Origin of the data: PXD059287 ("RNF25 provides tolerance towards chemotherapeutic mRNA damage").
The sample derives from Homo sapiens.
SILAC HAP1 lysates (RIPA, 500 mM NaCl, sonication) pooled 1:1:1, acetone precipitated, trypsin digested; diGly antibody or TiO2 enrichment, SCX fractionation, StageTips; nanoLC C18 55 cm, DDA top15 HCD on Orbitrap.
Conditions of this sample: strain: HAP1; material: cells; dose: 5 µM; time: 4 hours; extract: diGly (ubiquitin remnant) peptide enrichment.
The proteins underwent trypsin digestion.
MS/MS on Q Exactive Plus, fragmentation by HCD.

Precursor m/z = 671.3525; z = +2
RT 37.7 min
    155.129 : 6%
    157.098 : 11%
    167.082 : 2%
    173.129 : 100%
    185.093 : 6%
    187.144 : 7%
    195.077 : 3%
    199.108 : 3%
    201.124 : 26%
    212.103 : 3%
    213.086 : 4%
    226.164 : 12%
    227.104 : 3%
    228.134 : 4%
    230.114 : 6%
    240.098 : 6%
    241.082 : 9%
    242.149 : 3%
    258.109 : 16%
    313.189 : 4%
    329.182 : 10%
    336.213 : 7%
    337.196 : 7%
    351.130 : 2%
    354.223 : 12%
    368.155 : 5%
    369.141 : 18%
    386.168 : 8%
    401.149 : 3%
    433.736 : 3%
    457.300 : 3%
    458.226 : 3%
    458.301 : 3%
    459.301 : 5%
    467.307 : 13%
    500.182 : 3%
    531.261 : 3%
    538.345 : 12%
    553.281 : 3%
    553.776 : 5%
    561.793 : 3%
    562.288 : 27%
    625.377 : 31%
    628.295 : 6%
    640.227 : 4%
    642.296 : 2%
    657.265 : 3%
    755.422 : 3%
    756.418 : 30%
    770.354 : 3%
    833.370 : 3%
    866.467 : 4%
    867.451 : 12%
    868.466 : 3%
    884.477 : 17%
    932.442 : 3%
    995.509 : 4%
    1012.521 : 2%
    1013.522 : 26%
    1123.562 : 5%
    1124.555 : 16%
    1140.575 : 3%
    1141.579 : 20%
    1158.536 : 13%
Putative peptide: TVQEQMSALQAK[Label:13C(6)15N(2)]
Estimated probability: 99%
Other contenders: n/a
Modifications: a heavy SILAC label on K12
Precursor error: +4.1 ppm
Bonds covered: 10 of 11
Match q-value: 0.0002
Taxon: Homo sapiens
Precursor neutral mass: 1340.690 Da
Stretches of unproven order: T1-V2
Interpreted peaks:
155.129,y1
226.164,y2
354.223,y3
467.307,y4
538.345,y5
625.377,y6
313.189,y6^2+
756.418,y7
884.477,y8
1013.522,y9
1141.579,y10
201.124,b2
329.182,b3
458.226,b4
336.213,y3-H2O
337.196,y3-NH3
866.467,y8-H2O
867.451,y8-NH3
433.736,y8-H2O^2+
995.509,y9-H2O
1123.562,y10-H2O
1124.555,y10-NH3
562.288,y10-H2O^2+
173.129,a2
228.134,int(VQ)
230.114,int(QE-CO)
240.098,int(QE-H2O)
242.149,int(LQ)
258.109,int(QE)
368.155,int(QEQ-H2O)
386.168,int(QEQ)